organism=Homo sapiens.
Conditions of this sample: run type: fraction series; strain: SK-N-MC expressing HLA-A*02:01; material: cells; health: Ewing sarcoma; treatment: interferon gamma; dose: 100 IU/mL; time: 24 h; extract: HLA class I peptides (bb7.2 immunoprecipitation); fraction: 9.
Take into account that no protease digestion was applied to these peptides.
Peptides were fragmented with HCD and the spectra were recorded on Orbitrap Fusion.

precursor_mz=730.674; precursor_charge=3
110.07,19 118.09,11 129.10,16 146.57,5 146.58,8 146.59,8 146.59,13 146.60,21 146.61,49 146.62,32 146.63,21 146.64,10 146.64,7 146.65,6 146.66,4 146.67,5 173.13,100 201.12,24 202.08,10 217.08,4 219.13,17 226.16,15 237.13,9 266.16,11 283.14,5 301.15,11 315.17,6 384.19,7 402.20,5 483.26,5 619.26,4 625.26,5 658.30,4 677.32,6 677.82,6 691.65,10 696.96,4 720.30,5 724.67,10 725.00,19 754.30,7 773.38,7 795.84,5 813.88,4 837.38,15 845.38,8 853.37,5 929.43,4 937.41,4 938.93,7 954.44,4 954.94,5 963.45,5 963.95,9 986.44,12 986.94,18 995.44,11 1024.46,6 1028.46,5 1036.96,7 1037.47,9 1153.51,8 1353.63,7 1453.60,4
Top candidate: SLNSVVHKEDDEPKM[Oxidation]MDTV, 55%; else SLNSVVHKEDDEPKMM[Oxidation]DTV, 40%
Measured neutral mass: 2189.000 Da
Labelled peaks for the first candidate:
110.07,19[immonium H] 118.09,11[y1] 129.10,16[n/a] 146.57,5[n/a] 146.58,8[n/a] 146.59,8[n/a] 146.59,13[n/a] 146.60,21[n/a] 146.61,49[n/a] 146.62,32[n/a] 146.63,21[n/a] 146.64,10[n/a] 146.64,7[n/a] 146.65,6[n/a] 146.66,4[n/a] 146.67,5[n/a] 173.13,100[a2] 201.12,24[b2] 202.08,10[NS internal] 217.08,4[DT internal] 219.13,17[y2] 226.16,15[PK internal] 237.13,9[VH internal] 266.16,11[HK internal] 283.14,5[NSV-H2O internal] 301.15,11[NSV internal] 315.17,6[b3] 384.19,7[b4-H2O] 402.20,5[b4] 483.26,5[b5-H2O] 619.26,4[PKM[Oxidation]MD internal] 625.26,5[n/a] 658.30,4[n/a] 677.32,6[b12^2+] 677.82,6[b12^2+ iso1] 691.65,10[n/a] 696.96,4[n/a] 720.30,5[PKM[Oxidation]MDT internal] 724.67,10[prec-H2O^3+] 725.00,19[prec-NH3^3+] 754.30,7[n/a] 773.38,7[y7-CH4SO] 795.84,5[y13^2+] 813.88,4[n/a] 837.38,15[y7] 845.38,8[y14^2+] 853.37,5[n/a] 929.43,4[y16-H2O^2+] 937.41,4[n/a] 938.93,7[n/a] 954.44,4[n/a] 954.94,5[n/a] 963.45,5[y17-CH4SO^2+] 963.95,9[y17-CH4SO^2+ iso1] 986.44,12[b17^2+] 986.94,18[y17-NH3^2+] 995.44,11[y17^2+] 1024.46,6[n/a] 1028.46,5[b18-NH3^2+] 1036.96,7[b18^2+] 1037.47,9[b18^2+ iso1] 1153.51,8[n/a] 1353.63,7[b12] 1453.60,4[y12]